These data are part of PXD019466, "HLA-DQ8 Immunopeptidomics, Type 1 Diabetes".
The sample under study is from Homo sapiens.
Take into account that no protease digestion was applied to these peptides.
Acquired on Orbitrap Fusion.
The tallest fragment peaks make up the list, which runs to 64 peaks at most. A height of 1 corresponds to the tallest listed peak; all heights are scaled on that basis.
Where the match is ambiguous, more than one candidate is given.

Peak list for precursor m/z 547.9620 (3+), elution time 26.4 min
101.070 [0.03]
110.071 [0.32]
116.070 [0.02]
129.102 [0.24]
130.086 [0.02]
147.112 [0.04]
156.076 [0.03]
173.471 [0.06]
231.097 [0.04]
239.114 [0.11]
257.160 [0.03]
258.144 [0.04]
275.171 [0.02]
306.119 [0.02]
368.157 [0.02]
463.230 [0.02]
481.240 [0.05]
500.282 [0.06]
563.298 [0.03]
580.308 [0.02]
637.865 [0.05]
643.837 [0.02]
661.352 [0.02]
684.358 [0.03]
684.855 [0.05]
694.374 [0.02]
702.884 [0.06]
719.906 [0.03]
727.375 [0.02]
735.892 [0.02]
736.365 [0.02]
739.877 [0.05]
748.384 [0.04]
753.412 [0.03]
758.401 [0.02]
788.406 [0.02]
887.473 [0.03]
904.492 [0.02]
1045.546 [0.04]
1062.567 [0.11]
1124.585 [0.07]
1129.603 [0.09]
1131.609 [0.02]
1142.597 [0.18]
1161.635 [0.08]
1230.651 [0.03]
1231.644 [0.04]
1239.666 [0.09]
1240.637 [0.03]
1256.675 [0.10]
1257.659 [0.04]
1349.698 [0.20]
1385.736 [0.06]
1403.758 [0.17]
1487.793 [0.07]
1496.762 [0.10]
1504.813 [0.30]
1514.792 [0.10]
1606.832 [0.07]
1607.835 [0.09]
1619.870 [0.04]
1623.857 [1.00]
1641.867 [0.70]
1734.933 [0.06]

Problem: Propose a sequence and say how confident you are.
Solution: HTEIVFARTSPQQK
Confidence in the match: 99%

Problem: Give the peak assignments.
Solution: imm Q = 101.070, imm H = 110.071, y1-H2O = 129.102, y1-NH3 = 130.086, y1 = 147.112, int(TE) = 231.097, b2 = 239.114, y2-H2O = 257.160, y2-NH3 = 258.144, y2 = 275.171, b3 = 368.157, b4-H2O = 463.230, b4 = 481.240, y4 = 500.282, b5 = 580.308, y11²⁺ = 637.865, b12²⁺ = 684.358, b6 = 727.375, b13-NH3²⁺ = 739.877, b13²⁺ = 748.384, y9-NH3 = 1045.546, y9 = 1062.567, b10-H2O = 1124.585, b10 = 1142.597, y10 = 1161.635, b12-H2O = 1349.698, y12 = 1403.758, y13-NH3 = 1487.793, y13 = 1504.813, prec = 1641.867

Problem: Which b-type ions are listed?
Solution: b2, b3, b4, b5, b6, b10, b12 and b13.

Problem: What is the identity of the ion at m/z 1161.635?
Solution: At m/z 1161.635 the ion is y10, which denotes the last 10 residues (VFARTSPQQK), charge 1+.